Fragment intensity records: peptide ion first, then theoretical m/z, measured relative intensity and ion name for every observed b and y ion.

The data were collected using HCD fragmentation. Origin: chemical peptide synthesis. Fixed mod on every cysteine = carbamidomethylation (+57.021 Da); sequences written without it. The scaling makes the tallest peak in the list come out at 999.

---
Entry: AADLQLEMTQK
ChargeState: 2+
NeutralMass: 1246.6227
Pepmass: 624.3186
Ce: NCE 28
mzs: [143.081, 147.113, 258.108, 275.171, 371.193, 376.219, 439.226, 495.768, 499.251, 507.260, 553.282, 588.800, 612.335, 636.302, 741.378, 749.386, 872.418, 877.445, 990.529, 1105.556, 1176.593]
intensities: [260, 100, 979, 80, 260, 260, 50, 70, 160, 300, 20, 20, 100, 539, 60, 999, 30, 749, 240, 330, 10]
label: ["b2", "y1", "b3", "y2", "b4", "y3", "y7^2", "y8^2", "b5", "y4", "y9^2", "y10^2", "b6", "y5", "b7", "y6", "b8", "y7", "y8", "y9", "y10"]

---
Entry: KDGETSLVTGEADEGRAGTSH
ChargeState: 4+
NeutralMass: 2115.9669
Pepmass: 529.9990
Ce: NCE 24
mzs: [156.077, 243.109, 343.172, 366.182, 396.174, 407.694, 415.716, 429.857, 430.193, 462.880, 465.207, 466.240, 500.726, 531.241, 565.247, 593.758, 618.273, 644.282, 685.338, 693.816, 731.357, 814.380, 830.425, 931.473]
intensities: [30, 10, 20, 40, 30, 30, 70, 280, 170, 80, 60, 140, 160, 10, 140, 629, 110, 999, 20, 190, 430, 20, 190, 20]
label: ["y1", "y2", "y7^2", "b7^2", "y12^3", "y8^2", "b8^2", "y13^3", "b4", "y14^3", "y9^2", "b9^2", "y10^2", "b5", "y11^2", "y12^2", "b6", "y13^2", "y7", "y14^2", "b7", "y8", "b8", "b9"]

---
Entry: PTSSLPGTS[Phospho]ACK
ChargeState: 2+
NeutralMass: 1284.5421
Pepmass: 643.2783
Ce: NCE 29
mzs: [147.113, 199.108, 286.140, 307.143, 373.172, 486.256, 800.301, 913.385, 1000.417, 1087.449, 1188.497]
intensities: [170, 270, 60, 40, 230, 210, 999, 60, 80, 230, 100]
label: ["y1", "b2", "b3", "y2", "b4", "b5", "y7", "y8", "y9", "y10", "y11"]

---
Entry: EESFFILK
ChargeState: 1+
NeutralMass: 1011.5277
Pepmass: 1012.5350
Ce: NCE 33
mzs: [147.113, 259.092, 260.197, 346.124, 373.281, 493.193, 520.349, 640.261, 667.418, 753.345, 754.450]
intensities: [291, 253, 480, 645, 569, 696, 455, 999, 152, 316, 266]
label: ["y1", "b2", "y2", "b3", "y3", "b4", "y4", "b5", "y5", "b6", "y6"]

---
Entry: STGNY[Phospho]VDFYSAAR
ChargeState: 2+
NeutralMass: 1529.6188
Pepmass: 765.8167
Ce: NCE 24
mzs: [175.119, 189.087, 246.156, 317.193, 360.151, 404.225, 567.289, 603.181, 643.266, 671.777, 702.249, 714.357, 722.301, 817.276, 829.384, 928.452, 964.345, 1127.408, 1171.482, 1285.525, 1342.546]
intensities: [100, 110, 100, 100, 80, 320, 340, 260, 160, 999, 140, 260, 160, 60, 679, 539, 60, 40, 200, 50, 130]
label: ["y1", "b2", "y2", "y3", "b4", "y4", "y5", "b5", "y10^2", "y11^2", "b6", "y6", "y12^2", "b7", "y7", "y8", "b8", "b9", "y9", "y10", "y11"]

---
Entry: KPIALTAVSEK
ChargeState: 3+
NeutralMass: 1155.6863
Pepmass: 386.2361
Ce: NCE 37
mzs: [147.113, 226.155, 276.155, 339.239, 363.187, 410.276, 462.256, 523.360, 533.293, 624.408, 634.341, 695.445]
intensities: [609, 230, 220, 300, 999, 979, 390, 420, 280, 70, 90, 40]
label: ["y1", "b2", "y2", "b3", "y3", "b4", "y4", "b5", "y5", "b6", "y6", "b7"]